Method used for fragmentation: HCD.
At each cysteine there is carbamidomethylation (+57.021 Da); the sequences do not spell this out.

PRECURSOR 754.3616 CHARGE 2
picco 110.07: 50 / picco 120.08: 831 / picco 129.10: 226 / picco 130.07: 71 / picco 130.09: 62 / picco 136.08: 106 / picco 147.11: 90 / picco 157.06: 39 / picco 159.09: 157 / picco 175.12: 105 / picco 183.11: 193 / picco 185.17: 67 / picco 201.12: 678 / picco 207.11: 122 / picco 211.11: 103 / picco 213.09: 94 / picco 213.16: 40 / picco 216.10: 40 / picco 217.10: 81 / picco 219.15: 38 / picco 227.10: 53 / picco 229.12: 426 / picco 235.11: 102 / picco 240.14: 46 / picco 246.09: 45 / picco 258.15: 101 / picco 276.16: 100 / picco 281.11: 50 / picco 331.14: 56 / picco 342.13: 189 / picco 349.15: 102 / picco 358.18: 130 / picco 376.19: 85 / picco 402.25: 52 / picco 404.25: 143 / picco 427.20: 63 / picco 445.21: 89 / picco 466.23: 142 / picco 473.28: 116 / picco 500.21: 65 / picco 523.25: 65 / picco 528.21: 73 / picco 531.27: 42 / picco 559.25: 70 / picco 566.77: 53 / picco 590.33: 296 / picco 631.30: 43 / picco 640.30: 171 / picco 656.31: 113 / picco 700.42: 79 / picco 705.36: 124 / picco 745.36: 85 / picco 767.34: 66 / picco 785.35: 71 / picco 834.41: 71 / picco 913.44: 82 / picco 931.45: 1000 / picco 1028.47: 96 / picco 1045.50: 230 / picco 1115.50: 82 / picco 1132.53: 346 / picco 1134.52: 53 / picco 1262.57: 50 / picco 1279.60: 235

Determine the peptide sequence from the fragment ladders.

For precursor m/z 754.3616 and charge 2+: neutral mass 1506.709 Da.

y series, read from the C-terminus, starting from water plus a proton (19.018):
y1 147.11: +128.09 = K
y2 276.16: +129.05 = E
y3 404.25: +128.09 = K
y4 590.33: +186.08 = W
y5 705.36: +115.03 = D
y6 834.41: +129.05 = E
y7 931.45: +97.04 = P
y8 1045.50: +114.05 = N
y9 1132.53: +87.03 = S
y10 1279.60: +147.07 = F
The whole peptide (MH+) lies 228.12 above the last y ion, matching maybe D + L/I, or E + V; order not shown

Beginning at a proton (1.007), read the b ions from the N-terminus:
b2 229.12: +228.11 = maybe D + L/I, or E + V, or M + P; order not shown
b3 376.19: +147.07 = F

So far the sequence reads [228.11]FSNPEDWKEK, with masses in place of the unread parts.

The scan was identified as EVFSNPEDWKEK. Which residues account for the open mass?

EV weighs 228.111, for the gap of 228.11.
Calculated mass 1506.699 Da; observed 1506.709 Da.

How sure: secure
Annotation: y7 931.45; F immonium 120.08; a2 201.12; b2 229.12; y9 1132.53; y4 590.33; y10 1279.60; y8 1045.50; y1-H2O 129.10; PED internal 342.13; y10++ 640.30; W immonium 159.09; y3 404.25; y7++ 466.23; b3-H2O 358.18; y5 705.36; FS-CO internal 207.11; b6-H2O 656.31; b2-H2O 211.11; FSN internal 349.15; FS internal 235.11; y2-H2O 258.15; y2 276.16; y8-NH3 1028.47; y1 147.11; b4-H2O 445.21; b3 376.19; p-H2O++ 745.36; y7-H2O 913.44; y9-NH3 1115.50; FS-H2O internal 217.10; PEDW internal 528.21; b7-H2O 785.35; y6 834.41; b5-H2O 559.25; y8++ 523.25; y1-NH3 130.09; FSN-H2O internal 331.14; y9++ 566.77; PE internal 227.10; y10-NH3 1262.57; y10-H2O++ 631.30